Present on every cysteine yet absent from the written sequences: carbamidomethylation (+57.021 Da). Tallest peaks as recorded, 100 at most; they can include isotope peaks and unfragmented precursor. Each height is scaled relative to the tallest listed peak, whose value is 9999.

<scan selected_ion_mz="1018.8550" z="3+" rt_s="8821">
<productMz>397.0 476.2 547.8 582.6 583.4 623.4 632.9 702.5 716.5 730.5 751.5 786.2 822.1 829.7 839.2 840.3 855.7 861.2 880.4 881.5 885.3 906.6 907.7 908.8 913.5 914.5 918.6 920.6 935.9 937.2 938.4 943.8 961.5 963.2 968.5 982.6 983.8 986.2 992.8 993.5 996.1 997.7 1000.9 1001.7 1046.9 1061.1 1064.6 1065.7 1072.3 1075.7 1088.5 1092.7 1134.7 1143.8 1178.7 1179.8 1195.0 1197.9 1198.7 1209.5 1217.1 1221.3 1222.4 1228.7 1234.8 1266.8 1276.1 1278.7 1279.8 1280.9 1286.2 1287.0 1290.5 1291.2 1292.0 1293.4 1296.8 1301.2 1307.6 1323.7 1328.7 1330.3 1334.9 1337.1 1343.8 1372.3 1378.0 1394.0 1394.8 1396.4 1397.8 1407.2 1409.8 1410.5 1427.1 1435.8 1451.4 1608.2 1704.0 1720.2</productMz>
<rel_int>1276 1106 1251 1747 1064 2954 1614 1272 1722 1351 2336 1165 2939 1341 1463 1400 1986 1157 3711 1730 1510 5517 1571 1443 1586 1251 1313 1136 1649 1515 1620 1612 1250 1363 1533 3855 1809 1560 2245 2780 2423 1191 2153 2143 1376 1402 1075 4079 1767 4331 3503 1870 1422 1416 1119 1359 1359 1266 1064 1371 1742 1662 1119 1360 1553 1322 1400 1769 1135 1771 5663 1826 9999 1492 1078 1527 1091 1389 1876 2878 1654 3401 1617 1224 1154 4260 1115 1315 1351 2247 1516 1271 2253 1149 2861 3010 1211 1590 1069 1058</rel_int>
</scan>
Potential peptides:
1. AIVISPGPGNPDDYPILNEVLEQFYQR[Label:13C(6)15N(4)], confident
Chemical formula: C133[13C]6H210N30[15N]4O43
Monoisotopic mass: 3053.5374 Da
Precursor error: +1.9 ppm
Matched intensity: 25%
Bonds covered: 9 of 26
From protein: Para-aminobenzoate synthase component II (pabA, A0A0H3K6Q7)
Residues: 47-73
Species: Staphylococcus aureus
Precursor neutral mass: 3053.543 Da
Marked peaks:
| m/z | ion |
|---|---|
| 476.2 | y3 |
| 623.4 | y4 |
| 751.5 | y5 |
| 880.4 | y6 |
| 881.5 | y6 M+1 |
| 906.6 | b10 |
| 907.7 | b10 M+1 |
| 993.5 | y7 |
| 1088.5 | b21++ |
| 1092.7 | y8 |
| 1209.5 | y20++ |
| 1286.2 | y22++ |
| 1290.5 | b24++ |
| 1435.8 | y25++ or b26++ |

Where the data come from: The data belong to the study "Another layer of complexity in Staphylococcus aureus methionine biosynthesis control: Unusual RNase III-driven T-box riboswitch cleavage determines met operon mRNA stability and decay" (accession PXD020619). Sampled organism(s): Staphylococcus aureus subsp. aureus str. Newman. The protease here was trypsin. Precursor fragmentation: CID. Fragments were measured at unit resolution, so match them within 0.5 m/z.